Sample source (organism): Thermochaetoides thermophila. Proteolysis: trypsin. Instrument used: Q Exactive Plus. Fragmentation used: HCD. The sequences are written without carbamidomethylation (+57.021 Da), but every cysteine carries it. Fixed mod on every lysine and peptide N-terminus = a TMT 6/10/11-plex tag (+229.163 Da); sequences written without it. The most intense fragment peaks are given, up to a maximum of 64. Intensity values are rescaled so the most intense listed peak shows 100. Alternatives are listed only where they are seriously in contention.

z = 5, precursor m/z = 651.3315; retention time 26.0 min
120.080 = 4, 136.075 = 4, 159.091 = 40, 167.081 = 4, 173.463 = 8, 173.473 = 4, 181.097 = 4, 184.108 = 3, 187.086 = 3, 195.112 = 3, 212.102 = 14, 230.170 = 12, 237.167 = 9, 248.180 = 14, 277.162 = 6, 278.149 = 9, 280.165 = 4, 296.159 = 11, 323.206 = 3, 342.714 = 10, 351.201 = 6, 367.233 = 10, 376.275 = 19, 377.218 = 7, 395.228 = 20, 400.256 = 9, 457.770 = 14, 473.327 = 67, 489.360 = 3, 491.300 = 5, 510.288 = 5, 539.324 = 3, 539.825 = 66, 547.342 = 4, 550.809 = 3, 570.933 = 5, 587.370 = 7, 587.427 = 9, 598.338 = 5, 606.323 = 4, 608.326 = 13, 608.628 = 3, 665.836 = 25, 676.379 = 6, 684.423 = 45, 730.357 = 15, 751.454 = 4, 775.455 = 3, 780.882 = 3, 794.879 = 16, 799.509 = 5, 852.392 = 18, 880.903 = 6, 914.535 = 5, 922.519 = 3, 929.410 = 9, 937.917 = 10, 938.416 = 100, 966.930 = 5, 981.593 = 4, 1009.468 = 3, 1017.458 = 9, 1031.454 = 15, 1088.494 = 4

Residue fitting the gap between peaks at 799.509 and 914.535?
That is a gap of 115.026, so it matches aspartate (D) (residue mass 115.027).

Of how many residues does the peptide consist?
22 residues in total.

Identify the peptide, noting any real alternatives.
KPDDWDDEEDGDWIPPTVPNPK
Conf.: confident

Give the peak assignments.
  938.416 b12²⁺
  473.327 y2
  539.825 y8²⁺
  684.423 y4
  159.091 imm. W
  665.836 b7²⁺
  395.228 PPTV internal
  376.275 y1
  852.392 b10²⁺
  794.879 b9²⁺
  730.357 b8²⁺
  1031.454 b13²⁺
  212.102 PN internal
  457.770 b4²⁺
  608.326 b6²⁺
  230.170 tag ion
  296.159 PPT internal
  342.714 y4²⁺
  237.167 y2²⁺
  400.256 b3²⁺
  929.410 b12-H2O²⁺
  587.427 b1
  278.149 PPT-H2O internal
  587.370 y3
  880.903 b11²⁺
  914.535 b4
  799.509 b3
  491.300 y7²⁺
  606.323 PPTVPN internal
  981.593 y7
  550.809 b5²⁺
  184.108 PN-CO internal
  195.112 PP internal